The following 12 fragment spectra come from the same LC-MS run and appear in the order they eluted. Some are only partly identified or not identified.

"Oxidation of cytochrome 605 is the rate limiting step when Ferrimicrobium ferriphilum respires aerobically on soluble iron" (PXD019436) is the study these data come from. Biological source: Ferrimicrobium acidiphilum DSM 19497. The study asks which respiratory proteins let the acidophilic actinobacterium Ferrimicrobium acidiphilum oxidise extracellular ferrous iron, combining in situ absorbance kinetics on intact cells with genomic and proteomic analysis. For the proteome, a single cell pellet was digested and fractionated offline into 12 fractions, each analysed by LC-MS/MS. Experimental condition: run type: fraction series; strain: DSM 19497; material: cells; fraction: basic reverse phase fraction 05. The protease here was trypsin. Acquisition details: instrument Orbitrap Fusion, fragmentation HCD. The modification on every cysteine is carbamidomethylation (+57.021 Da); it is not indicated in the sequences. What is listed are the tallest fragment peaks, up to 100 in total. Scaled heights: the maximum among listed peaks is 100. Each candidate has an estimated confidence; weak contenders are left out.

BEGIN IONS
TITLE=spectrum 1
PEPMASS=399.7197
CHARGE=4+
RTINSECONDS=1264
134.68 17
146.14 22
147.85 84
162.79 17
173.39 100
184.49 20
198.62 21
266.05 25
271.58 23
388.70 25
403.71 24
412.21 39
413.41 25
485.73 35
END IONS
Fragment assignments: 412.21 = b7 2+; 485.73 = b8 2+
ID: RLHEETGM(+15.99)PIVVAK [tentative]

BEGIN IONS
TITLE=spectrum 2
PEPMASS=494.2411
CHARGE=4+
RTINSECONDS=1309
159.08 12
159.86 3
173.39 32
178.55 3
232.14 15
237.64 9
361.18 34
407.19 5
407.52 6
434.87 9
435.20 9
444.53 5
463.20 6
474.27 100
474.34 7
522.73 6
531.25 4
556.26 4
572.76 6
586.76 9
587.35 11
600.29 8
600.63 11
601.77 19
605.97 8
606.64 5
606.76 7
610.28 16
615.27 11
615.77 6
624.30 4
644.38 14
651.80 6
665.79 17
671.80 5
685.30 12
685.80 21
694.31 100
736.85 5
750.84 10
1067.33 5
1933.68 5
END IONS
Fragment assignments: 159.08 = b2; 232.14 = y2; 237.64 = y4 2+; 361.18 = y3; 463.20 = b13 3+; 474.27 = y4; 587.35 = y5; 601.77 = b11 2+; 605.97 = y16 3+; 644.38 = y6; 665.79 = b12 2+; 685.30 = b13-H2O 2+; 685.80 = b13-NH3 2+; 694.31 = b13 2+; 750.84 = b14 2+
ID: SAGESFRHESNQGIIEGR [good]
Chemical formula: C81H128N28O30

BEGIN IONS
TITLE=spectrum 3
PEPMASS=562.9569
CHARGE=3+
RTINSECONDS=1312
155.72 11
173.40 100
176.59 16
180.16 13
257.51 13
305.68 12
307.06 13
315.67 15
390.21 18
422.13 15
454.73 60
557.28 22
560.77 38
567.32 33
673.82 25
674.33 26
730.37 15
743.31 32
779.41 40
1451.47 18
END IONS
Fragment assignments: 390.21 = b7 2+; 454.73 = b8 2+; 557.28 = parent-NH3 3+; 560.77 = y9 2+; 567.32 = b5; 673.82 = y11 2+; 674.33 = y11 2+ M+1; 730.37 = y12 2+; 779.41 = b7
ID: ARIPEPDESYPTRR [good]
Chemical formula: C72H115N23O24

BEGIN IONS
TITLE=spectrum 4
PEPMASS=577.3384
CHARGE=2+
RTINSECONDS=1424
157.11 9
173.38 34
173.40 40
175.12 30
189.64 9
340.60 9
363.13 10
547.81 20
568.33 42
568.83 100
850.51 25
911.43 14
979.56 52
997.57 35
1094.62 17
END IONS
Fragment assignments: 157.11 = y1-H2O; 175.12 = y1; 568.33 = parent-H2O 2+; 568.83 = parent-NH3 2+; 850.51 = b7; 979.56 = b8; 997.57 = y8
ID: RPQEILIER [good]
Chemical formula: C50H88N16O15

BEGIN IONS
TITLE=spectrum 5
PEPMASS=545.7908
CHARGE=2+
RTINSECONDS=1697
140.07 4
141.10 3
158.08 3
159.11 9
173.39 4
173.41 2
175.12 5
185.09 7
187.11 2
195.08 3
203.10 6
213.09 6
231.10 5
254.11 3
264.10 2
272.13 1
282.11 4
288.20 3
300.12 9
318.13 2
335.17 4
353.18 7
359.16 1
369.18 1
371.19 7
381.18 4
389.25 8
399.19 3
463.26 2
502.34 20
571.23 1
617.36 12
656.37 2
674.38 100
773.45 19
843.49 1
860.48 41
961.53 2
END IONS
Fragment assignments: 159.11 = internal SV-CO; 175.12 = y1; 187.11 = internal SV; 203.10 = a2; 213.09 = b2-H2O; 231.10 = b2; 272.13 = internal VGD; 288.20 = y2; 300.12 = b3-H2O; 318.13 = b3; 359.16 = internal SVGD; 389.25 = y3; 399.19 = b4-H2O; 502.34 = y4; 571.23 = b6-H2O; 617.36 = y5; 656.37 = y6-H2O; 674.38 = y6; 773.45 = y7; 860.48 = y8; 961.53 = y9
ID: ETSVGDLTIR [firm]
Chemical formula: C45H79N13O18

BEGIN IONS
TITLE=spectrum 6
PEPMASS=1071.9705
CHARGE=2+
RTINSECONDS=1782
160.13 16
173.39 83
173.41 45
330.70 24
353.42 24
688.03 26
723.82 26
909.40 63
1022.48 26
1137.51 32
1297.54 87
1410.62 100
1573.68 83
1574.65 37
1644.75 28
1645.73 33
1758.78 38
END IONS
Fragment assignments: 909.40 = y8; 1022.48 = y9; 1137.51 = y10; 1297.54 = y11; 1410.62 = y12; 1573.68 = y13; 1644.75 = y14; 1758.78 = y15
ID: GQQANAYLCDISNSEETSR [good]
Chemical formula: C85H135N27O36S

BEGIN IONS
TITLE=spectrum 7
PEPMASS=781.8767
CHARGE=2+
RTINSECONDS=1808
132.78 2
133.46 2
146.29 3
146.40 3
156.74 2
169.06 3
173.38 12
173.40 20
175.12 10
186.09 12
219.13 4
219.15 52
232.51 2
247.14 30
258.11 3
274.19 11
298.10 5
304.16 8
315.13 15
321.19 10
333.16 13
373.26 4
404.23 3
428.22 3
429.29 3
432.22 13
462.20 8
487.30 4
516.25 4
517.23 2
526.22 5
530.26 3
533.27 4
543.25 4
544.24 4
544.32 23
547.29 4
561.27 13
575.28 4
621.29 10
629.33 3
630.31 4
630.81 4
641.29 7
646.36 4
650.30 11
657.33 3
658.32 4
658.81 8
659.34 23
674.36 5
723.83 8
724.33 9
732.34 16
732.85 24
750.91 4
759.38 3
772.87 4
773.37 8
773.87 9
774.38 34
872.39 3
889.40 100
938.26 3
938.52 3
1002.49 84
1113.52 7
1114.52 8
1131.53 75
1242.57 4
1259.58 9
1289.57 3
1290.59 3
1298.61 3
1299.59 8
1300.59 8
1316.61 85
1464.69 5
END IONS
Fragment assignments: 175.12 = y1; 186.09 = internal GQ; 219.15 = a2; 247.14 = b2; 258.11 = internal QE; 274.19 = y2; 304.16 = b3; 315.13 = internal GQE; 333.16 = internal FGQ; 373.26 = y3; 404.23 = a4; 428.22 = internal GQEL; 432.22 = b4; 462.20 = internal FGQE; 487.30 = y4; 533.27 = a5; 543.25 = b5-H2O; 544.24 = b5-NH3; 544.32 = y5; 561.27 = b5; 621.29 = y11-H2O 2+; 646.36 = a6; 650.30 = y12-NH3 2+; 657.33 = b6-NH3; 658.81 = y12 2+; 659.34 = y6; 674.36 = b6; 723.83 = y13-NH3 2+; 724.33 = y13-NH3 2+ M+1; 732.34 = y13 2+; 732.85 = y13 2+ M+1; 772.87 = parent-H2O 2+; 773.37 = parent-NH3 2+; 773.87 = parent-NH3 2+ M+1; 774.38 = y7; 889.40 = y8; 1002.49 = y9; 1113.52 = y10-H2O; 1114.52 = y10-NH3; 1131.53 = y10; 1242.57 = y11-NH3; 1259.58 = y11; 1289.57 = b12; 1298.61 = y12-H2O; 1299.59 = y12-NH3; 1300.59 = y12-NH3 M+1; 1316.61 = y12
ID: VFGQELDDDGNVVR [firm]
Chemical formula: C66H103N19O25

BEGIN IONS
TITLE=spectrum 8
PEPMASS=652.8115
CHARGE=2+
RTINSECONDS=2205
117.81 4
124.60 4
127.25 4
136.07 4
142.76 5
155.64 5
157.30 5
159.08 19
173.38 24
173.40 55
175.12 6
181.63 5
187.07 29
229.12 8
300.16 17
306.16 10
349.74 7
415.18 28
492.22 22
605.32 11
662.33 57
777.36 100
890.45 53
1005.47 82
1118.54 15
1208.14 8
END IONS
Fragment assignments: 159.08 = a2; 175.12 = y1; 187.07 = b2; 229.12 = internal LD; 300.16 = b3; 306.16 = y2; 415.18 = b4; 492.22 = y4; 605.32 = y5; 662.33 = y6; 777.36 = y7; 890.45 = y8; 1005.47 = y9; 1118.54 = y10
ID: DALDIDGLGEMR [firm]
Chemical formula: C53H89N15O21S

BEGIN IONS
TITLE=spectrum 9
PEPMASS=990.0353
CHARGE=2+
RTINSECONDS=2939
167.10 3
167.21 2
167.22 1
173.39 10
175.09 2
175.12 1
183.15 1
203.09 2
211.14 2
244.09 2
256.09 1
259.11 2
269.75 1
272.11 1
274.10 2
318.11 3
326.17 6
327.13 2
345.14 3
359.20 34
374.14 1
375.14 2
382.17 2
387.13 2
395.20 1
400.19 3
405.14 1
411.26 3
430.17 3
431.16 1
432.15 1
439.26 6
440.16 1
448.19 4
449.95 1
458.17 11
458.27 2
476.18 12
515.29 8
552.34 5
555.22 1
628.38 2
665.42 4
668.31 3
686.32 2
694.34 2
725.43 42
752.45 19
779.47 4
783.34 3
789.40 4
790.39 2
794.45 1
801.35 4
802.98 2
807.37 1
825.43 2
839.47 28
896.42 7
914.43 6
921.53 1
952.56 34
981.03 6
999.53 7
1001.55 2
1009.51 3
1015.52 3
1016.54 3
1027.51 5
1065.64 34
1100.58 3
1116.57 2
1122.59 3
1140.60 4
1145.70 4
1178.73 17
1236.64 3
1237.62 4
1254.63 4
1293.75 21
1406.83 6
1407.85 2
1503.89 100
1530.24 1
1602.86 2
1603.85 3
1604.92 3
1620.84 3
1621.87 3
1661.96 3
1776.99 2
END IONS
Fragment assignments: 175.09 = a2; 175.12 = y1; 183.15 = internal PL-CO; 203.09 = b2; 211.14 = internal PL; 244.09 = internal ADG; 256.09 = internal DGT-H2O; 274.10 = internal DGT; 318.11 = b3; 326.17 = internal PLD; 345.14 = internal ADGT; 359.20 = y3; 375.14 = b4; 439.26 = internal PLDI; 448.19 = a5; 458.17 = b5-H2O; 458.27 = y4; 476.18 = b5; 515.29 = y5; 552.34 = internal PLDII; 555.22 = b6-H2O; 628.38 = y6; 665.42 = internal PLDIIL; 668.31 = b7-H2O; 686.32 = b7; 725.43 = y7; 752.45 = y14 2+; 783.34 = b8-H2O; 794.45 = y15-NH3 2+; 801.35 = b8; 802.98 = y15 2+; 839.47 = y8; 896.42 = b9-H2O; 914.43 = b9; 952.56 = y9; 981.03 = parent-H2O 2+; 999.53 = a10; 1009.51 = b10-H2O; 1027.51 = b10; 1065.64 = y10; 1122.59 = b11-H2O; 1140.60 = b11; 1178.73 = y11; 1236.64 = b12-H2O; 1237.62 = b12-NH3; 1254.63 = b12; 1293.75 = y12; 1406.83 = y13; 1503.89 = y14; 1602.86 = b16-H2O; 1603.85 = b16-NH3; 1661.96 = y16; 1776.99 = y17
ID: MADGTPLDIILNPLGVPSR [firm]
Chemical formula: C87H147N23O27S

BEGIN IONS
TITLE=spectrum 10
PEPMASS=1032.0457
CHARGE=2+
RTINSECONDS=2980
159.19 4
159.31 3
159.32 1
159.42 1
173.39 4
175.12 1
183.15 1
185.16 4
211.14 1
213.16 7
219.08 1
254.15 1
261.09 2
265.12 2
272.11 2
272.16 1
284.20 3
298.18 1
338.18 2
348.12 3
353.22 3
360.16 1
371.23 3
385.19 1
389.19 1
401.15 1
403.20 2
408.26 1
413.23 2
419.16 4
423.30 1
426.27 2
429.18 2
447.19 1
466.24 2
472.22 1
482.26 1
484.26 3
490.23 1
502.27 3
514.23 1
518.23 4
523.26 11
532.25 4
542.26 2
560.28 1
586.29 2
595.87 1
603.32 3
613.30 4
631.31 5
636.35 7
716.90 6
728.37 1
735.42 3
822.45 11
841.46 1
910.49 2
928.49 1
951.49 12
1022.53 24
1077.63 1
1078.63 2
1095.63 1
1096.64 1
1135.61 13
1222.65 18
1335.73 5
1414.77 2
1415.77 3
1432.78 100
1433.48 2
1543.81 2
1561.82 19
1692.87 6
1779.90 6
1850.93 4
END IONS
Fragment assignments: 175.12 = y1; 183.15 = internal PL-CO; 185.16 = a2; 211.14 = internal PL; 213.16 = b2; 219.08 = internal SM; 254.15 = internal LAS-H2O; 261.09 = internal ME; 272.16 = internal LAS; 284.20 = b3; 298.18 = internal PLS; 338.18 = y2; 348.12 = internal SME; 353.22 = b4-H2O; 371.23 = b4; 403.20 = internal LASM; 419.16 = internal ASME; 466.24 = y3; 484.26 = b5-H2O; 502.27 = b5; 523.26 = y4; 603.32 = y11-NH3 2+; 613.30 = b6-H2O; 631.31 = b6; 636.35 = y5; 716.90 = y13 2+; 728.37 = b7; 735.42 = y6; 822.45 = y7; 841.46 = b8; 928.49 = b9; 951.49 = y8; 1022.53 = y9; 1135.61 = y10; 1222.65 = y11; 1335.73 = y12; 1414.77 = y13-H2O; 1415.77 = y13-NH3; 1432.78 = y13; 1543.81 = y14-H2O; 1561.82 = y14; 1692.87 = y15; 1779.90 = y16; 1850.93 = y17
ID: VLASMEPLSLAESVLGQYR [firm]
Chemical formula: C91H151N23O29S

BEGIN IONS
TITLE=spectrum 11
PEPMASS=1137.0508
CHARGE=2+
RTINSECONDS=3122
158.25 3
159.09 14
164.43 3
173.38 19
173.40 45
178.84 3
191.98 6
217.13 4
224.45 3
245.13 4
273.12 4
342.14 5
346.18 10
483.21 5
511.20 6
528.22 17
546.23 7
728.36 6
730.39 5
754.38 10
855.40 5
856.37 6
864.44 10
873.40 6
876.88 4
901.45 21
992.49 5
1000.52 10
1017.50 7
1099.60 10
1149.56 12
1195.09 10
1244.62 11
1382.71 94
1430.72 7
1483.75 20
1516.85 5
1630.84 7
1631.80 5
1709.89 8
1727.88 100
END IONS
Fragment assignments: 159.09 = immonium W; 217.13 = internal PF-CO; 245.13 = internal PF; 273.12 = internal NGT; 346.18 = internal TPF; 528.22 = b5-H2O; 546.23 = b5; 754.38 = y6; 864.44 = y15 2+; 873.40 = b8-H2O; 901.45 = y7; 1000.52 = y8; 1099.60 = y9; 1382.71 = y12; 1483.75 = y13; 1727.88 = y15
ID: WSNGTPFTPADVVFTFDMLK [good]
Chemical formula: C107H153N23O30S

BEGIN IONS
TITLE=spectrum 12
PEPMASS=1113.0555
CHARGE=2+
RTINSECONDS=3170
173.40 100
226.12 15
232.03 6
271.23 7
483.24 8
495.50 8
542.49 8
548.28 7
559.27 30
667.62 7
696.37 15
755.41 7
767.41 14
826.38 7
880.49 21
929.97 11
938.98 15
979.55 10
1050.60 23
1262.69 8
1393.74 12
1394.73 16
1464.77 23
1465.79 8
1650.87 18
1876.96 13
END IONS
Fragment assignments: 483.24 = internal PQWA; 696.37 = y6; 767.41 = y7; 880.49 = y8; 929.97 = y17-NH3 2+; 979.55 = y9; 1050.60 = y10; 1393.74 = y13; 1464.77 = y14; 1650.87 = y15
ID: YWPQWAEDVAVLAGTYVTR [good]
Chemical formula: C105H149N25O29